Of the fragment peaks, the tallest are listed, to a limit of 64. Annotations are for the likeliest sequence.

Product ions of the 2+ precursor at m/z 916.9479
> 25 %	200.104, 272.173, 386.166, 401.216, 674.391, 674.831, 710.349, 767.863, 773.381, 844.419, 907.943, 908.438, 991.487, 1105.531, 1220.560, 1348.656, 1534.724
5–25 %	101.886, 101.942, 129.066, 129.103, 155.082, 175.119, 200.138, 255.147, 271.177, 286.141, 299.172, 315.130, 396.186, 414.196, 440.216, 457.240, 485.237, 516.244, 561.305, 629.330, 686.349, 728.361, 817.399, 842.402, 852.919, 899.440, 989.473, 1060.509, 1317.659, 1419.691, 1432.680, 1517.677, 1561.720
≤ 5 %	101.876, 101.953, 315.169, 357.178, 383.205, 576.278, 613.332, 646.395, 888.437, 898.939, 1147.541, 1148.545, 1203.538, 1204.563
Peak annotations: 129.066: b2, 175.119: y1, 200.104: b3, 255.147: y2-NH3, 271.177: a4, 272.173: y2, 286.141: internal-AVD, 299.172: b4, 315.169: internal-DAK, 357.178: internal-AAVD, 383.205: y3-H2O, 396.186: b5-H2O, 401.216: y3, 414.196: b5, 457.240: a6, 485.237: b6, 516.244: y4, 613.332: b7, 629.330: y5, 674.831: y12++, 686.349: y6, 710.349: y13++, 728.361: b8, 767.863: y14++, 773.381: y7, 817.399: y15++, 842.402: b9, 844.419: y8, 852.919: y16++, 888.437: y17++, 907.943: prec-H2O++, 908.438: prec-NH3++, 989.473: b10, 991.487: y9, 1060.509: b11, 1105.531: y10, 1147.541: b12, 1148.545: b12 M+1, 1203.538: y11-NH3, 1204.563: b13, 1220.560: y11, 1317.659: b14, 1348.656: y12, 1419.691: y13, 1432.680: b15, 1534.724: y14, 1561.720: b16
Rank 1: GAAVDAKDNFASGIDEPR (confidence 99%)
Mods: none
Molecular formula: C77H121N23O29
Calculated mass: 1831.8701 Da
Intensity explained: 85%
Bonds covered: 17 of 17
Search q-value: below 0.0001
Order not shown by the fragments: none

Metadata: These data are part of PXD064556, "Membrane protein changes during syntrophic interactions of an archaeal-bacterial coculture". The study covers Nitratidesulfovibrio vulgaris str. Hildenborough and Methanococcus maripaludis S2. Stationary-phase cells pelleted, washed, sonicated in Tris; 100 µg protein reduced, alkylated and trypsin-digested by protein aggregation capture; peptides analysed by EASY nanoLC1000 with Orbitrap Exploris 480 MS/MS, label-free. Sample details: material: whole cells; medium: CCMA medium, anaerobic, 37 °C; time: stationary phase. Protease for the digest: trypsin. Instrument: Orbitrap Exploris 480, HCD.